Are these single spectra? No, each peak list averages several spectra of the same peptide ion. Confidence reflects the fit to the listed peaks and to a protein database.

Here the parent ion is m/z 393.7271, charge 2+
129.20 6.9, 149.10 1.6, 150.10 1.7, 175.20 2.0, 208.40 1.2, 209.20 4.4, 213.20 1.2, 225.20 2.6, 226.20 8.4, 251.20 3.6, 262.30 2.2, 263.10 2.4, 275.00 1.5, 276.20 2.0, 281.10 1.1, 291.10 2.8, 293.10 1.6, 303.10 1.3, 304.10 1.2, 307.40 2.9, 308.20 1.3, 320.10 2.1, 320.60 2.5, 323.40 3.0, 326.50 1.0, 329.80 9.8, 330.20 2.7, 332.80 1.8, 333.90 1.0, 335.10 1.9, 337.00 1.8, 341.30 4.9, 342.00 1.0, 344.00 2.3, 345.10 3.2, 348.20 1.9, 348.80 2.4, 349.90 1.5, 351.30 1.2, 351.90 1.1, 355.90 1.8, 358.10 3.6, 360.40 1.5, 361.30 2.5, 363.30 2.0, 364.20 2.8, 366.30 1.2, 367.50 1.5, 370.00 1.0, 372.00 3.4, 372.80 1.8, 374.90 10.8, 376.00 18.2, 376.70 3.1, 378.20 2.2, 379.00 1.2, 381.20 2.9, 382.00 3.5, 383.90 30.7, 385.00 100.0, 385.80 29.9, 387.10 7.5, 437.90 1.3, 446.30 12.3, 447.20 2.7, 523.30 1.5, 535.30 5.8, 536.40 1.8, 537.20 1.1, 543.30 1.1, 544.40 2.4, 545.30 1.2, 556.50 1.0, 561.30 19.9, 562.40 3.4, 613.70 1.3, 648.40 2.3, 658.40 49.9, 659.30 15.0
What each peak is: 175.20 y1, 209.20 b2-NH3, 226.20 b2, 329.80 y6++, 341.30 b3, 385.00 parent-H2O++, 446.30 y4, 447.20 y4 13C, 544.40 y5-NH3, 561.30 y5, 562.40 y5 13C, 658.40 y6, 659.30 y6 13C
Sequences that fit:
1. KPDTLGR: fairly high
PTMs: none | Explained intensity: 51% | Bond coverage: 4 of 6

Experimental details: Sampled organism(s): Schizosaccharomyces pombe. Method used for fragmentation: CID. Fragment m/z values are accurate only to about 0.5.